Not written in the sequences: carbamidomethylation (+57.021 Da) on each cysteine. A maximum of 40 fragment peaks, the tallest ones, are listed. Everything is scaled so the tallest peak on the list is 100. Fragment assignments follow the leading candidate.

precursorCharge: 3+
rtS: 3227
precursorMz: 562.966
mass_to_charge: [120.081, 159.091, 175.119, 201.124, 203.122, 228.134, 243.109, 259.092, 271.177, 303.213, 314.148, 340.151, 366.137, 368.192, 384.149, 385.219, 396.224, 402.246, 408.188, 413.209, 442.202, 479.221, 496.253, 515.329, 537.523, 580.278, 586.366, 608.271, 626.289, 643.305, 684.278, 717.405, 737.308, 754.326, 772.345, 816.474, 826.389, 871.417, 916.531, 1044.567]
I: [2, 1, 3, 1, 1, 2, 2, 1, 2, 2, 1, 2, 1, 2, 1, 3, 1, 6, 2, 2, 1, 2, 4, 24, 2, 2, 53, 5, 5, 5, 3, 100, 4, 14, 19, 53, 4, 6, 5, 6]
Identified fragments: y1 (175.119), y3 (402.246), y4 (515.329), y5 (586.366), y6 (717.405), y7 (816.474), b3 (243.109), b4 (314.148), b7 (643.305), b8 (772.345), b9 (871.417), y2-NH3 (271.177), y3-NH3 (385.219), b5-NH3 (384.149), b6-H2O (496.253), b8-H2O (754.326), int. SL (201.124), int. IN (228.134), int. EE (259.092)
Shortlist:
1. AGNASLEEVVMAINLR 0.99
Chemical formula: C71H123N21O24S; Calculated monoisotopic mass: 1685.8771 Da; Explained intensity: 84%; Backbone bonds with an ion: 10 of 15; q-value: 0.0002; Precursor neutral mass: 1685.876 Da; Stretches of unproven order: A1-N3, S5-E7, N14-L15

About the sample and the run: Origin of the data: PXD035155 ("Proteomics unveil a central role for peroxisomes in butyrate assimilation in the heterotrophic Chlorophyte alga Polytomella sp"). The analysed material came from Polytomella sp. SAG 198.80. The proteins were cleaved with trypsin. Acquisition instrument: Q Exactive HF.